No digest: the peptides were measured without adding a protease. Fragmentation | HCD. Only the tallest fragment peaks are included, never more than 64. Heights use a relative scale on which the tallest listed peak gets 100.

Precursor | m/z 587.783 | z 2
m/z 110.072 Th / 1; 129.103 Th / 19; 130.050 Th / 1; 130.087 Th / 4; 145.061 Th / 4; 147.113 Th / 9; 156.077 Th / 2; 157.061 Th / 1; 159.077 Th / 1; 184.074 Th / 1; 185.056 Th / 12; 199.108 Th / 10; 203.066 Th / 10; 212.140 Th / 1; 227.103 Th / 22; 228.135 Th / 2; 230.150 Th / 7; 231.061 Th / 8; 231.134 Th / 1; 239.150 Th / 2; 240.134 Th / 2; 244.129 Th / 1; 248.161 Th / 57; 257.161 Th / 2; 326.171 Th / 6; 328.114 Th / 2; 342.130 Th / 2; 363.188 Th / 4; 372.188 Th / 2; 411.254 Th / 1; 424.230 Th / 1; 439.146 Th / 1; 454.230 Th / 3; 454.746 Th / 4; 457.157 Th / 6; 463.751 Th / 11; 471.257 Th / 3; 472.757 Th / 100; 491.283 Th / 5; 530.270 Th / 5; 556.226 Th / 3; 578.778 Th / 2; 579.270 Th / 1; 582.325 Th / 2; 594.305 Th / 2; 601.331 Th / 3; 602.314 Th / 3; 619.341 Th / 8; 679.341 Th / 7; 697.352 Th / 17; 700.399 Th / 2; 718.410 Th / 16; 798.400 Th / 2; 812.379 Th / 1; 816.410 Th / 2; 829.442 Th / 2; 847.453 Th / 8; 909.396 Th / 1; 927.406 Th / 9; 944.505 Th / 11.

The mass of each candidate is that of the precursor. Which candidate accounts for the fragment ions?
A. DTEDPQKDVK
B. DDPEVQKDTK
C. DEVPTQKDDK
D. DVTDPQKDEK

It's B: DDPEVQKDTK. Match counts for b and y ions: 3 for A, 17 for B, 3 for C and 2 for D.

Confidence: very strong
Ion assignments:
| m/z | ion |
|---|---|
| 129.103 | y(1)-H2O |
| 130.087 | y(1)-NH3 |
| 147.113 | y(1) |
| 199.108 | internal PE-CO |
| 203.066 | a(2) |
| 227.103 | internal PE |
| 228.135 | internal VQ |
| 230.150 | y(2)-H2O |
| 231.061 | b(2) |
| 231.134 | y(2)-NH3 |
| 244.129 | internal KD |
| 248.161 | y(2) |
| 257.161 | internal QK |
| 326.171 | internal PEV |
| 328.114 | b(3) |
| 342.130 | internal DPE |
| 363.188 | y(3) |
| 372.188 | internal QKD |
| 424.230 | y(7)++ |
| 439.146 | b(4)-H2O |
| 454.230 | internal PEVQ |
| 457.157 | b(4) |
| 463.751 | y(8)-H2O++ |
| 471.257 | internal VQKD |
| 472.757 | y(8)++ |
| 491.283 | y(4) |
| 530.270 | y(9)++ |
| 556.226 | b(5) |
| 578.778 | p-H2O++ |
| 579.270 | p-NH3++ |
| 582.325 | internal PEVQK |
| 601.331 | y(5)-H2O |
| 602.314 | y(5)-NH3 |
| 619.341 | y(5) |
| 697.352 | internal PEVQKD |
| 700.399 | y(6)-H2O |
| 718.410 | y(6) |
| 812.379 | b(7) |
| 829.442 | y(7)-H2O |
| 847.453 | y(7) |
| 909.396 | b(8)-H2O |
| 927.406 | b(8) |
| 944.505 | y(8) |